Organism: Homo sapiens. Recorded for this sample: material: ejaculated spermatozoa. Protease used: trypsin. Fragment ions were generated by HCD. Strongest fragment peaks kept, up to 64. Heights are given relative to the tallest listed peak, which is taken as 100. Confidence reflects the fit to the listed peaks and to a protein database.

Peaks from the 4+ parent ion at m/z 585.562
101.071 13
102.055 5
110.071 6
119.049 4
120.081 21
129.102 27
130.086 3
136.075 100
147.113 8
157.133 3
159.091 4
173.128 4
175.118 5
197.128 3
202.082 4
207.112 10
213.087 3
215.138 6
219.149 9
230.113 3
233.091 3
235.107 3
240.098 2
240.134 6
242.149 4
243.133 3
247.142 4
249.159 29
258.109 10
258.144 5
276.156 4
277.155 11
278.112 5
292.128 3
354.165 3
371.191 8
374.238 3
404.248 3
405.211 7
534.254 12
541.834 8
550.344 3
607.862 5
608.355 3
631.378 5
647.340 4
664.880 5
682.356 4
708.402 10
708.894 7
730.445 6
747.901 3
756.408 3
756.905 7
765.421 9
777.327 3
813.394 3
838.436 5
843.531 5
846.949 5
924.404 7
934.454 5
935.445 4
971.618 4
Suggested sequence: YLQEIYNSNN[Deamidated]QKIVNLKEK (0.80) / YLQEIYNSN[Deamidated]NQKIVNLKEK (0.10) / YLQEIYNSNNQ[Deamidated]KIVNLKEK (0.05)
These differ only in where the modification sits.
Protein: Fibrinogen gamma chain (FGG, P02679)
Location: 135-153
Taxon: Homo sapiens
Observed mass: 2338.219 Da
Fragment annotation for the first candidate: Q immonium (101.071) | E immonium (102.055) | y1-H2O (129.102) | y1-NH3 (130.086) | Y immonium (136.075) | y1 (147.113) | int(NS) (202.082) | int(EI-CO) (215.138) | int(QE-CO) (230.113) | int(QE-H2O) (240.098) | int(LQ) (242.149) | int(EI) (243.133) | a2 (249.159) | int(QE) (258.109) | y2-H2O (258.144) | y2 (276.156) | b2 (277.155) | int(YN) (278.112) | int(LQE) (371.191) | y3 (404.248) | b3 (405.211) | b4 (534.254) | y9-NH3^2 (541.834) | y9^2 (550.344) | y10^2 (607.862) | y5 (631.378) | b5 (647.340) | y11^2 (664.880) | y12^2 (708.402) | y6 (730.445) | y13-H2O^2 (756.408) | y13-NH3^2 (756.905) | y13^2 (765.421) | y14-NH3^2 (838.436) | y7 (843.531) | y14^2 (846.949) | y8 (971.618)